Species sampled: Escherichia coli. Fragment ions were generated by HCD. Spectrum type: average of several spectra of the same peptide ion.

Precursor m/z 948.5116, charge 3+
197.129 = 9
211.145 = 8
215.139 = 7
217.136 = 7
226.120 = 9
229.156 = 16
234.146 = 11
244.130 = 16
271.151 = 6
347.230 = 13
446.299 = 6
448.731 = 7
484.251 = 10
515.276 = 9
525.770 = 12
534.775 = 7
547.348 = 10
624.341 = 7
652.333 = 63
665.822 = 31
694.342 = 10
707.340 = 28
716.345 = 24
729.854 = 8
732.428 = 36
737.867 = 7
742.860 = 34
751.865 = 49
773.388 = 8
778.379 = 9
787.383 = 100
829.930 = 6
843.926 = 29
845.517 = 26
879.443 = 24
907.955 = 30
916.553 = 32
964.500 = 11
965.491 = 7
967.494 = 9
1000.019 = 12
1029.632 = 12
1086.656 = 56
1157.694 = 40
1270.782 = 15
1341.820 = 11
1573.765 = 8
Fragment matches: 215.139 -> y4-NH3++ | 226.120 -> internal TAA-H2O | 234.146 -> y2+ | 244.130 -> internal TAA | 271.151 -> b2+ | 347.230 -> y3+ | 446.299 -> y4+ | 448.731 -> b7++ | 484.251 -> b8++ | 515.276 -> b4+ | 525.770 -> b9-H2O++ | 534.775 -> b9++ | 547.348 -> y5+ | 624.341 -> a5+ | 652.333 -> b5+ | 665.822 -> b11++ | 707.340 -> b12-H2O++ | 716.345 -> b12++ | 732.428 -> y7+ | 742.860 -> b13-H2O++ | 751.865 -> b13++ | 778.379 -> b14-H2O++ | 787.383 -> b14++ | 843.926 -> b15++ | 845.517 -> y8+ | 879.443 -> b16++ | 907.955 -> b17++ | 916.553 -> y9+ | 964.500 -> b18++ | 967.494 -> b8+ | 1000.019 -> b19++ | 1029.632 -> y10+ | 1086.656 -> y11+ | 1157.694 -> y12+ | 1270.782 -> y13+ | 1341.820 -> y14+ | 1573.765 -> b14+
First choice: RNPFHPFATFDTAALAGLALGQTVLSK (confident, 99%)
Modified residues: none
Share of listed intensity explained: 91%
Bond coverage: 20 of 26
Protein match: Ribonuclease T (rnt, P30014)